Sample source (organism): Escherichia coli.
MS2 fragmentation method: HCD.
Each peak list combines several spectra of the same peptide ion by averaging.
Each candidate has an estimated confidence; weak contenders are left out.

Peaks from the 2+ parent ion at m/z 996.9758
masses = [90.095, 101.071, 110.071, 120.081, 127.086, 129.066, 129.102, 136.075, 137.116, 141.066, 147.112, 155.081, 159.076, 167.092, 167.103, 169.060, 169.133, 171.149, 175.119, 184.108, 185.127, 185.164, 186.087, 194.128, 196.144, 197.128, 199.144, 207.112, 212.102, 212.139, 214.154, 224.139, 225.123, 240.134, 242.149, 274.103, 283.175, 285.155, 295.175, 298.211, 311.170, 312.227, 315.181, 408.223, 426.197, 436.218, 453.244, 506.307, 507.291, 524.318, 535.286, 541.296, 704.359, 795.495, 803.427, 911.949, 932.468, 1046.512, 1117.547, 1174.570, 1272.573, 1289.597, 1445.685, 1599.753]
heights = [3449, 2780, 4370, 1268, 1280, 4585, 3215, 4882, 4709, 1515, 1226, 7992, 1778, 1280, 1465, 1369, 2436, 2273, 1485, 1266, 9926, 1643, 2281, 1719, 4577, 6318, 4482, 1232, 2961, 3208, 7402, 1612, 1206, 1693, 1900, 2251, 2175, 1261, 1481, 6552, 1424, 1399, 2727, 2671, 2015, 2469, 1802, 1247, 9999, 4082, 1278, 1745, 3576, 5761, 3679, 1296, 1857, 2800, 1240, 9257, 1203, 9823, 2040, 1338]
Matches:
- QIAM(+57.02)GVDGANEVYNEIR(+57.02)	50%
- anything else	50%
Peak assignments: 101.071 = a(1) | 136.075 = immonium Y | 214.154 = a(2) | 224.139 = b(2)-H2O | 225.123 = b(2)-NH3 | 242.149 = b(2) | 295.175 = b(3)-H2O